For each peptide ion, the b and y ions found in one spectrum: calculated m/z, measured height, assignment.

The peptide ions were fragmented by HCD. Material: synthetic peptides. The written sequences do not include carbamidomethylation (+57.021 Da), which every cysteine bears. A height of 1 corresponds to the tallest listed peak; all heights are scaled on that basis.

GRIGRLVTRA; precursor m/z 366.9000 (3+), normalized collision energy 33
214.130 0.29 b2
246.156 0.04 y2
270.672 0.56 b5++
327.214 0.22 b3
358.232 0.03 y6++
376.748 0.18 b7++
384.235 0.22 b4
386.743 0.60 y7++
427.272 0.13 b8++
443.285 1.00 y8++
446.272 0.69 y4
559.356 0.40 y5

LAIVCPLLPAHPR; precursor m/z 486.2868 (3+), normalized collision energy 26
175.119 0.03 y1
185.128 0.27 b2
272.172 0.06 y2
289.164 0.28 y5++
298.213 0.13 b3
345.706 0.04 y6++
397.281 0.04 b4
409.231 0.04 y3
450.774 0.38 y8++
480.268 0.08 y4
530.790 0.59 y9++
557.312 0.11 b5
577.320 1.00 y5
580.324 0.17 y10++
636.866 0.21 y11++
654.364 0.09 b6
672.384 0.15 y12++
690.405 0.15 y6
767.448 0.13 b7
803.489 0.04 y7
880.532 0.01 b8
900.541 0.37 y8
1060.572 0.04 y9

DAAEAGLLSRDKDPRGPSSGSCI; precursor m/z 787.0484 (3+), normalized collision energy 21
132.102 0.02 y1
187.071 0.06 b2
258.108 0.06 b3
292.133 0.04 y2
379.165 0.02 y3
387.151 0.06 b4
458.188 0.04 b5
509.243 0.10 y10++
630.804 0.04 y12++
671.833 1.00 b13++
798.410 0.03 b15++
809.884 0.05 y15++
866.426 0.07 y16++
951.479 0.16 y18++
986.997 0.19 y19++
1017.478 0.36 y10
1051.518 0.11 y20++
1087.037 0.07 y21++
1114.522 0.02 b22++
1342.660 0.03 b13

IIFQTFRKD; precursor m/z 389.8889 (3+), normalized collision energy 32
134.045 0.02 y1
227.175 0.04 b2
262.140 0.05 y2
333.682 0.03 y5++
397.711 0.05 y6++
418.241 0.05 y3
471.246 0.15 y7++
527.788 0.03 y8++
565.309 0.20 y4
666.357 1.00 y5
794.416 0.52 y6
941.484 0.22 y7

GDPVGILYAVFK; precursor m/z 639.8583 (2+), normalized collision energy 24
173.056 0.02 b2
270.108 0.07 b3
294.181 0.03 y2
369.177 0.07 b4
393.250 0.01 y3
426.198 0.05 b5
464.287 0.02 y4
539.282 0.09 b6
553.834 1.00 y10++
627.350 0.07 y5
652.366 0.04 b7
740.434 0.14 y6
853.518 0.05 y7
910.540 0.32 y8
985.535 0.02 b10
1009.608 0.04 y9
1106.661 0.03 y10

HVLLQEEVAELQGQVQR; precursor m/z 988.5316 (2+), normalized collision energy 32
175.119 0.09 y1
237.135 1.00 b2
303.178 0.06 y2
350.219 0.44 b3
402.246 0.05 y3
463.303 0.27 b4
530.305 0.03 y4
587.326 0.19 y5
591.361 0.14 b5
715.385 0.14 y6
720.404 0.12 b6
828.469 0.21 y7
849.446 0.16 b7
948.515 0.11 b8
957.511 0.18 y8
1019.552 0.07 b9
1028.548 0.42 y9
1127.617 0.26 y10
1148.595 0.10 b10
1256.659 0.28 y11
1261.679 0.03 b11
1385.702 0.42 y12
1389.737 0.03 b12
1513.760 0.41 y13
1574.817 0.02 b14
1626.845 0.37 y14
1739.929 0.77 y15
1838.997 0.08 y16

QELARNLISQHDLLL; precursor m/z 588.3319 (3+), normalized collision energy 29
132.102 1.00 y1
245.186 0.48 y2
258.108 0.19 b2
371.193 0.06 b3
413.227 0.13 y7++
598.331 0.03 b5
610.356 0.10 y5
645.849 0.06 b11++
696.902 0.10 y12++
703.363 0.87 b12++
712.374 0.06 b6
738.414 0.06 y6
753.444 0.26 y13++
759.905 0.74 b13++
816.447 0.26 b14++
817.965 0.06 y14++
825.458 0.35 b7
938.542 0.13 b8
1153.632 0.06 b10

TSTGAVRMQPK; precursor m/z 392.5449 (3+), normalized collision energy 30
147.113 0.19 y1
189.087 0.36 b2
244.166 0.88 y2
379.721 0.07 y6++
415.239 0.13 y7++
443.750 0.71 y8++
494.274 1.00 y9++
503.265 0.03 y4
537.790 0.73 y10++
659.366 0.12 y5
758.434 0.14 y6
829.471 0.08 y7
886.493 0.39 y8